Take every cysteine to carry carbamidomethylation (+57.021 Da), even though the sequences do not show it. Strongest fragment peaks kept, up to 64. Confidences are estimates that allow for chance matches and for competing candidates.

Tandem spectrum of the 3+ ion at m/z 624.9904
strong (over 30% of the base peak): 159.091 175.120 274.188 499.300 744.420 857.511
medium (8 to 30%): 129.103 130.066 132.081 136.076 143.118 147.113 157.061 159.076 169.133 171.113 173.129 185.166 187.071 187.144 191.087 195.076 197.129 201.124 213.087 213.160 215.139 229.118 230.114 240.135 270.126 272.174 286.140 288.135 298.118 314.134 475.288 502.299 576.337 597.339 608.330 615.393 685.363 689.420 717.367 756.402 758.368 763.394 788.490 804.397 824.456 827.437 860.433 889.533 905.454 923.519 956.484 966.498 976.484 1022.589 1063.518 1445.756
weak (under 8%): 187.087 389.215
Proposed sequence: DAVGLYGGAIEAAADPQVR (0.90)
Modifications: none; Formula: C81H129N23O28; Calculated monoisotopic mass: 1871.9377 Da; Precursor mass error: +6.2 ppm; Cleavages seen: 10 of 18; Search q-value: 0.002; Taxon: Streptomyces rimosus; Observed mass: 1871.949 Da
Annotated peaks:
499.300: y4
274.188: y2
175.120: y1
187.071: b2
136.076: imm Y
956.484: y9
804.397: b9
756.402: y7
827.437: y8
685.363: y6
159.076: a2
286.140: b3

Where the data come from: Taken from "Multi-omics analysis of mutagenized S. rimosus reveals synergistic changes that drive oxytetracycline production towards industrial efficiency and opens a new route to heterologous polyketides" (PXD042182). The sample was taken from Streptomyces rimosus subsp. rimosus. The sample: material: cells. Proteolysis: trypsin. Data were collected on Q Exactive HF. Fragments with a clear isotope pattern were recalculated as singly charged ions.